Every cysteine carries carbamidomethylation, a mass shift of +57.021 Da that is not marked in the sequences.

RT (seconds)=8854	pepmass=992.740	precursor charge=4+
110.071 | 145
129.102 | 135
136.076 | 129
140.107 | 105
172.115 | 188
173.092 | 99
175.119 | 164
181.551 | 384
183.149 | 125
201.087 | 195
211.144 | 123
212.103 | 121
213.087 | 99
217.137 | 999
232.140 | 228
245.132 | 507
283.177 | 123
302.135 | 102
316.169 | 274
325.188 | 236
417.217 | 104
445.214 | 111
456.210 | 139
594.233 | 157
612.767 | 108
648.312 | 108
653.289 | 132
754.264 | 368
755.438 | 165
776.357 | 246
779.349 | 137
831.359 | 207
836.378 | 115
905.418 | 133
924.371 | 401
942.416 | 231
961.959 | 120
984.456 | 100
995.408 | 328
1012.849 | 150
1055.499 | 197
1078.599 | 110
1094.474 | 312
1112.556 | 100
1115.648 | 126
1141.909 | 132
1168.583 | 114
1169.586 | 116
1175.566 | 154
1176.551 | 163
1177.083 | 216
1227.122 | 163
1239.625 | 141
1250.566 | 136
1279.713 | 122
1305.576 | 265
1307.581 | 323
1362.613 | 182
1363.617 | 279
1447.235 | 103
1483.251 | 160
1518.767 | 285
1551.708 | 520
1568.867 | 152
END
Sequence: MIAETSSGGVAANDVIVHITLHSLPFGGVGNSGMGSYHGK (very likely, 90%)
Chemical formula: C172H271N49O55S2
Calculated monoisotopic mass: 3966.9357 Da
Intensity explained: 39%
Cleavages seen: 13 of 39
Protein: Aldehyde dehydrogenase, dimeric NADP-preferring (ALDH3A1, P30838)
Location: 377-416
Species: Homo sapiens
Measured neutral mass: 3966.931 Da
Order taken from the database: M1-I2, T5-S6, S7-A12, N13-V17, H18-L24, P25-F26, G28-V29, G30-S32, G35-K40
Peak assignments:
648.312 y6
779.349 y7
836.378 y8
1094.474 y11
1250.566 y13
1307.581 y14
1551.708 y16
776.357 y16^2
1177.083 y23^2
1447.235 y28^2
1112.556 y34^3
245.132 b2
316.169 b3
445.214 b4
129.102 y1-18
1168.583 y23-17^2
217.137 a2
417.217 a4
302.135 internal AET
110.071 immonium H
136.076 immonium Y

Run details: Species listed for the study: Escherichia coli and Homo sapiens. Sample details: strain: A549; material: cells; treatment: no fixation; dose: 1 mM labeling reagent; time: 30 min labeling; medium: Ham's F-12K with 10% FBS. enzyme=trypsin. These are HCD spectra acquired on Orbitrap Eclipse.